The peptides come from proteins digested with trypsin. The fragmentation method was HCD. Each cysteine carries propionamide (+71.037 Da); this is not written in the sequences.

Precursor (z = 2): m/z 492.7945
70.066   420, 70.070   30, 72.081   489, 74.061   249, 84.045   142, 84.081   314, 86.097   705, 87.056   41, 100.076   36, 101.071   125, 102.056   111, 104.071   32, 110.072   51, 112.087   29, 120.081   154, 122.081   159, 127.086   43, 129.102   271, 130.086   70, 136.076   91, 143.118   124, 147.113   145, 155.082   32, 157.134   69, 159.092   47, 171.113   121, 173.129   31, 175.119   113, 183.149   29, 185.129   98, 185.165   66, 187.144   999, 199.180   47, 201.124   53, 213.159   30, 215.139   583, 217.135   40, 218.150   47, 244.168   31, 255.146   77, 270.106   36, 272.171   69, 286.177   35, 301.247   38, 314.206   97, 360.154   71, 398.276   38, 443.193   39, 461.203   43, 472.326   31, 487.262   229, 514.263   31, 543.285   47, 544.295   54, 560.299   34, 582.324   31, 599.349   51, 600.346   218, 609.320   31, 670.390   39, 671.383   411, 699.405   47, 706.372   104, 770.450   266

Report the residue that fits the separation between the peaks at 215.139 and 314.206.
The residue mass of valine (V) is 99.068, which matches the gap of 99.067.

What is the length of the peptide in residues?
The peptide is 9 residues long.

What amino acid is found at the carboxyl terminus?
The residue is arginine (R).

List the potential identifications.
- TLVALSQPR [firm, 99%]

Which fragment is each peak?
70.066 (Imm-P); 72.081 (Imm-V); 74.061 (a1+); 84.045 (Imm-Q-NH3); 86.097 (Imm-L/I); 101.071 (Imm-Q); 112.087 (Imm-R-NH3); 143.118 (internal VA-CO); 157.134 (internal AL-CO); 171.113 (internal VA); 173.129 (internal LS-CO); 175.119 (y1+); 185.129 (internal AL); 185.165 (internal LV-CO); 187.144 (a2+); 201.124 (internal LS); 213.159 (internal LV); 215.139 (b2+); 255.146 (y2-NH3+); 272.171 (y2+); 314.206 (b3+); 487.262 (y4+); 600.346 (y5+); 671.383 (y6+); 770.450 (y7+)

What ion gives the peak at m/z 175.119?
mz=175.119; ion=y1+; description=the last residue (R), charge 1+

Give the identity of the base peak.
You are looking at a2+ at m/z 187.144, which corresponds to the first 2 residues (TL), charge 1+, minus CO.

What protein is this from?
Uncharacterized protein (PANT1444_LOCUS8522, A0A7S0EGQ9, Phaeocystis antarctica), residues 182 to 190.

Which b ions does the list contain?
b2 and b3.